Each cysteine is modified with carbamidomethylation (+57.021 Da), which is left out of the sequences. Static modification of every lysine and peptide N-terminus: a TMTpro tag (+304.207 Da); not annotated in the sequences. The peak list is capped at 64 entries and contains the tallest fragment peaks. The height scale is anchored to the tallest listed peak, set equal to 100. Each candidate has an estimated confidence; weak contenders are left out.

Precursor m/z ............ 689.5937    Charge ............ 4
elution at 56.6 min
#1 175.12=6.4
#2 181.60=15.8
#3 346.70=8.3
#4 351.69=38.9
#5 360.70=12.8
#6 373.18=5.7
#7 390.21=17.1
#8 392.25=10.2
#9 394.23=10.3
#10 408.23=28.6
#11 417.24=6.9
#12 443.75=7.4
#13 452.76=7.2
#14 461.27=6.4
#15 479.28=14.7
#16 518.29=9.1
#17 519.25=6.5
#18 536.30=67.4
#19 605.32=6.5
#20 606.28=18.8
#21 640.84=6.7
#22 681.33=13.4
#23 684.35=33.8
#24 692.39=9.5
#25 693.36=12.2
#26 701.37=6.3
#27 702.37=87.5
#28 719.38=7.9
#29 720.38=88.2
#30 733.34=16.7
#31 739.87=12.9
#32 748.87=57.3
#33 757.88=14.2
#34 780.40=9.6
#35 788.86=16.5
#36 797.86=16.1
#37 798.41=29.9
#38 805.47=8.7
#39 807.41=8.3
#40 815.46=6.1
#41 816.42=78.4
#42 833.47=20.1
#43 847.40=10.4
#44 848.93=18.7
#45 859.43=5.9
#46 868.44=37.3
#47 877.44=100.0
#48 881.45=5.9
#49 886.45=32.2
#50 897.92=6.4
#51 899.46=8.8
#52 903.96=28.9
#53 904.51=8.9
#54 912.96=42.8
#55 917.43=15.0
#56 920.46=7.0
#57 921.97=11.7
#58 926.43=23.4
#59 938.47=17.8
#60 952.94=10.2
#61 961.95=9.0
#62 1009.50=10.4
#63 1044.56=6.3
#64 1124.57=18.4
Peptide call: SSGPSLAGTVESRPQT(+79.97)PLSEASGR (confidence 99%)
Elemental formula: C105[13C]7H189N32[15N]2O44P
Monoisotopic mass: 2754.3510 Da
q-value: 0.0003
Protein's organism: Mus musculus
Measured neutral mass: 2754.346 Da
Peak assignments:
y(1)	175.12
y(4)-NH3	373.18
y(4)	390.21
b(1)	392.25
b(2)-H2O	461.27
b(2)	479.28
b(3)-H2O	518.29
y(5)	519.25
b(3)	536.30
y(6)	606.28
y(12)-H3PO4^2+	640.84
y(13)-H3PO4^2+	684.35
a(5)	692.39
b(5)-H2O	702.37
b(5)	720.38
y(13)^2+	733.34
y(14)-H3PO4^2+	748.87
y(14)-H2O^2+	788.86
y(14)^2+	797.86
y(8)-H2O	798.41
a(6)	805.47
b(6)-H2O	815.46
y(8)	816.42
b(6)	833.47
y(15)^2+	847.40
y(16)-H3PO4^2+	848.93
y(17)-H3PO4^2+	877.44
y(16)^2+	897.92
y(9)-H3PO4	899.46
b(7)	904.51
y(18)-H3PO4^2+	912.96
y(17)-H2O^2+	917.43
y(17)^2+	926.43
y(18)-H2O^2+	952.94
y(18)^2+	961.95
b(9)-H2O	1044.56
y(11)-H3PO4	1124.57

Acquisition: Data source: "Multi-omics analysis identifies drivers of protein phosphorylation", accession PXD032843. Organism: Mus musculus. Sample details: strain: Collaborative Cross strains (mixed in multiplex); material: heart; treatment: fasted 6 hours; extract: Fe-NTA phosphopeptide enrichment; multiplexed samples: male and female mice of 58 Collaborative Cross strains plus pooled reference. Digestion was done with trypsin. Ions fragmented via HCD.